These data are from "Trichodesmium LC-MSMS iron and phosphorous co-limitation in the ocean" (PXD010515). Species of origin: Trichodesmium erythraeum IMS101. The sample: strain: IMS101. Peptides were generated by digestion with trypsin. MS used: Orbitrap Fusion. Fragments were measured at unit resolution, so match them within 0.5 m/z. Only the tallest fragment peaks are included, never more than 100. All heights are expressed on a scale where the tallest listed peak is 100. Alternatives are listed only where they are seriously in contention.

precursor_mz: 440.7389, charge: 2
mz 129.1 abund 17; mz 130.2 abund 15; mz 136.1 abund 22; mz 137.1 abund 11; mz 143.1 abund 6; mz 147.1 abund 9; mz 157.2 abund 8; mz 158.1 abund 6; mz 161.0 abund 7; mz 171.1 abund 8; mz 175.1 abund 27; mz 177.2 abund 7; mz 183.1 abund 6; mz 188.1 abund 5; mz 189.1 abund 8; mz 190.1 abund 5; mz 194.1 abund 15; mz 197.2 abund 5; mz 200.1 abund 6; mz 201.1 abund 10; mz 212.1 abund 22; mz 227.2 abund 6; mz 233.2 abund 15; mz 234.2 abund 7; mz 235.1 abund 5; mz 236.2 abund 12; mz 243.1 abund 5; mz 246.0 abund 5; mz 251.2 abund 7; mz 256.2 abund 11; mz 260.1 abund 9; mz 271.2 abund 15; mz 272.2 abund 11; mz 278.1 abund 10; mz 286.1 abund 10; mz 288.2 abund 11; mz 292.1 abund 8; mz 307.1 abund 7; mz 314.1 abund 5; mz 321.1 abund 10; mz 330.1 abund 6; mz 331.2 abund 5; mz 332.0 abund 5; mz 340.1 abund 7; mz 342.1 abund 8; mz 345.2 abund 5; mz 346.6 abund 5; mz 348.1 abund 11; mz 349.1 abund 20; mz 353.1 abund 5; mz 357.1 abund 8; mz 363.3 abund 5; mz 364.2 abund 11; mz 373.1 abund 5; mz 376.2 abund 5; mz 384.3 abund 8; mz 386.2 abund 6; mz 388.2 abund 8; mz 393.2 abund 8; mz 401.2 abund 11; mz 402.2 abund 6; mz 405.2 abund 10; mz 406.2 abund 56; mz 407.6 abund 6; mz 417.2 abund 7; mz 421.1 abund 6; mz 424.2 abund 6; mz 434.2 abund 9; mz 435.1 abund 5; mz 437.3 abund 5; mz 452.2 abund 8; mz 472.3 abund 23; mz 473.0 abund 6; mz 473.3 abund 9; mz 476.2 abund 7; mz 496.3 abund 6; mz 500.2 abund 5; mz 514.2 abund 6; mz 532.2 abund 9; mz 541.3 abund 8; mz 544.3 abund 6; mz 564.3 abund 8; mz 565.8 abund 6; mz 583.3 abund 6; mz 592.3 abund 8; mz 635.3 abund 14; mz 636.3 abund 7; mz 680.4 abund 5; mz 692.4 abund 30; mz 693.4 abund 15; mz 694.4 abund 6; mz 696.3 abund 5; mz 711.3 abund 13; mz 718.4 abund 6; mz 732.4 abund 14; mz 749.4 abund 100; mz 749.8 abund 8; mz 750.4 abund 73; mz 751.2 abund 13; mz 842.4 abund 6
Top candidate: MGGYALLR
Assignment confidence: almost certain
Also possible: none close
Mods: none
Formula: C39H65N11O10S
Calculated mass: 879.4637 Da
Mass error: -0.5 ppm
Intensity explained: 28%
Bond coverage: 7 of 7
Fragment annotation:
- y1 +R, 175.1
- y2 +L, 288.2
- y3 +L, 401.2
- y4 +A, 472.3
- y5 +Y, 635.3
- y6 +G, 692.4
- y7 +G, 749.4
- b2 +MG, 189.1
- b3 +G, 246.0
- y3-NH3, 384.3
- y7-NH3, 732.4
- b2-H2O, 171.1
- a2, 161.0
- immonium Y, 136.1
- y5 M+1, 636.3
- y6 M+1, 693.4